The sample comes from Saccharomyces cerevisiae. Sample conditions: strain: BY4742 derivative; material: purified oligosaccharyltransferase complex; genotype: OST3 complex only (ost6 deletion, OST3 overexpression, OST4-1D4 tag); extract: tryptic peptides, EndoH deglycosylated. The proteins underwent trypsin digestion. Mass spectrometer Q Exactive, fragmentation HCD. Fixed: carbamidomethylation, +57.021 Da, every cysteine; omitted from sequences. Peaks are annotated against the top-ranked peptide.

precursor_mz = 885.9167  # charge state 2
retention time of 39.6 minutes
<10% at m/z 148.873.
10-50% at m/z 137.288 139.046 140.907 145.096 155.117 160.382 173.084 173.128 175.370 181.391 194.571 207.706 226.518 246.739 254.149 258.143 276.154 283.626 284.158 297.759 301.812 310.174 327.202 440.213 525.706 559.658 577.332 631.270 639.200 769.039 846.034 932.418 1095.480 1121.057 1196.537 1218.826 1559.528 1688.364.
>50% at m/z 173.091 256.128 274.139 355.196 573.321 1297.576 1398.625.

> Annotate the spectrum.
276.154: y2, 573.321: y5, 932.418: y8, 1095.480: y9, 1196.537: y10, 1297.576: y11, 1398.625: y12, 173.091: b2, 274.139: b3, 258.143: y2-H2O, 256.128: b3-H2O, 355.196: b4-H2O, 145.096: a2

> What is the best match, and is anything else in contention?
1) TATVTTTYDDEPTVEK - 99%

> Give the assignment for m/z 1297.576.
m/z 1297.576 is identified as y11, representing the last 11 residues (TTYDDEPTVEK), charge 1+.

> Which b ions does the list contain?
b2 and b3.

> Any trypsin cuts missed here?
It has none.

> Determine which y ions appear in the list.
y2, y5, y8, y9, y10, y11 and y12.